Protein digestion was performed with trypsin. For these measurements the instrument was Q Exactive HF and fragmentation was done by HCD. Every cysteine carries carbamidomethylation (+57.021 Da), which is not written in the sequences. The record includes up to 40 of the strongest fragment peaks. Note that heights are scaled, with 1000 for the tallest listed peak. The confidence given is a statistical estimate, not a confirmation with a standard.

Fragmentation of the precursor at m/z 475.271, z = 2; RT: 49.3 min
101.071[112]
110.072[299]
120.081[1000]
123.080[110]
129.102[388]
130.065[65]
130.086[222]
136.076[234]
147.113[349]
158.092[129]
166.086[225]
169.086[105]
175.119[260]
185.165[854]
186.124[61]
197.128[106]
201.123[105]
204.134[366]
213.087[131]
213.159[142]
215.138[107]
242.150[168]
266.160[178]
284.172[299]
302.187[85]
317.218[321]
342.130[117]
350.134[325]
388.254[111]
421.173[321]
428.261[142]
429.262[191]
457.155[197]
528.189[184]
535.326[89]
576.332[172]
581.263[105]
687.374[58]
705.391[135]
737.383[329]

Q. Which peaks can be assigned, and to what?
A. 120.08: F immonium, 129.10: y(1)-18, 130.09: y(1)-17, 147.11: y(1), 185.17: a(2), 186.12: y(2)-18, 201.12: internal LS, 204.13: y(2), 213.16: b(2), 242.15: internal ALG, 317.22: y(3), 350.13: internal SDF, 388.25: y(4), 421.17: internal SDFA, 535.33: y(5), 737.38: y(7)

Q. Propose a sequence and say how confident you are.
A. VLSDFALGK, very strong

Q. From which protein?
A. CBS domain-containing protein (PHATRDRAFT_47178, B7G2R8), residues 167 to 175.